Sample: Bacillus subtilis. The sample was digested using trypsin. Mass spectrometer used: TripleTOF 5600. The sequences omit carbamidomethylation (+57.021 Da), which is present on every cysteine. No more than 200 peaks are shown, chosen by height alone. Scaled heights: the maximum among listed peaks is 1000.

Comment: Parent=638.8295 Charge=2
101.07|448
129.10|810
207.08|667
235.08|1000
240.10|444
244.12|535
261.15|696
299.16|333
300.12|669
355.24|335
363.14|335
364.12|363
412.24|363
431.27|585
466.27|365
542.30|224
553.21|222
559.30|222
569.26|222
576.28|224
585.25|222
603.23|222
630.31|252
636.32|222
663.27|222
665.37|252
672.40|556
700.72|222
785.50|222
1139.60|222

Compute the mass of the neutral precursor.
1275.644 Da [(m/z − 1.00728) × 2].

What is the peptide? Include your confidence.
M[+15.9949]SEQLIQAVNK (very strong, 99%)

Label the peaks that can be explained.
235.08  b2+
129.10  y1-H2O+
261.15  y2+
207.08  a2+
672.40  y6+
244.12  y2-NH3+
101.07  imm. Q
364.12  b3+
355.24  int. QLI
630.31  prec-NH3++
542.30  y5-NH3+
785.50  y7+

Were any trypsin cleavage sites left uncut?
None present.

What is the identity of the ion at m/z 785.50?
Peak m/z 785.50 -> y7+: the last 7 residues (LIQAVNK), charge 1+.

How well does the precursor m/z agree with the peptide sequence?
The error is -3.8 ppm relative to the theoretical m/z of 638.8319.